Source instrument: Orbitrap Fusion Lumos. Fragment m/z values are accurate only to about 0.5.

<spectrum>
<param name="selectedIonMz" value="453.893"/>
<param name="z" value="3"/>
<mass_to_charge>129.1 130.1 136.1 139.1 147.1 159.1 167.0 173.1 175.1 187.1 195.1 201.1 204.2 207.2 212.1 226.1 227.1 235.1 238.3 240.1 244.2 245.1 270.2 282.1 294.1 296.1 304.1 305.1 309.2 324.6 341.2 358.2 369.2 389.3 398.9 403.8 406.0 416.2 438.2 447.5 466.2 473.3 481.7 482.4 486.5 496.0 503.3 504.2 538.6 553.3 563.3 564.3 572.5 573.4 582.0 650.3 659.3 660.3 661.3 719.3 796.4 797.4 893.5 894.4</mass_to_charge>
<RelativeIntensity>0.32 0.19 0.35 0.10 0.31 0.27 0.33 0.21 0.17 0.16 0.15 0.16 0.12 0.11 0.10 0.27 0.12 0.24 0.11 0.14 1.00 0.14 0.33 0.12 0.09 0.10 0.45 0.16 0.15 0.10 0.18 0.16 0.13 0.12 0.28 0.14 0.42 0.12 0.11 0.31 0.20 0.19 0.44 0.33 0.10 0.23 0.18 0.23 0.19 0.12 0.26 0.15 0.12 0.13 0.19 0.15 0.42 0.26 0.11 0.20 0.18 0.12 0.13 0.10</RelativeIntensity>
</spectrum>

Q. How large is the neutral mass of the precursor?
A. (m/z − 1.00728) × 3 = 1358.657 Da.

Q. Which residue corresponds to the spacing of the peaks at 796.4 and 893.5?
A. The spacing comes out at 97.1. That corresponds to proline (P), residue mass 97.1.

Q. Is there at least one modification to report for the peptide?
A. Yes (phosphorylation on S4).

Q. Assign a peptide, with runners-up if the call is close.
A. VSLS(ph)PHSTLNPK
Confidence: high, 98%

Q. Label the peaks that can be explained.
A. y1 at 147.1; y2 at 244.2; y3 at 358.2; y5 at 572.5; y6 at 659.3; y7 at 796.4; y7²⁺ at 398.9; y8 at 893.5; y8²⁺ at 447.5; b2 at 187.1; y1-H2O at 129.1; y2-H2O at 226.1; y3-NH3 at 341.2; y9-H3PO4²⁺ at 481.7; y11-H3PO4²⁺ at 582.0; b3-H2O at 282.1; b4-H3PO4 at 369.2; b5-H3PO4 at 466.2; a2 at 159.1; y8+i at 894.4

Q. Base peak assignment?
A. What appears at m/z 244.2 is y2, namely the last 2 residues (PK), charge 1+.

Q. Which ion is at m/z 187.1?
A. m/z 187.1 = b2; the first 2 residues (VS), charge 1+.

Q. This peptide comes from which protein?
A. NAC-alpha domain-containing protein 1 (Nacad, Q5SWP3), residues 1213 to 1224.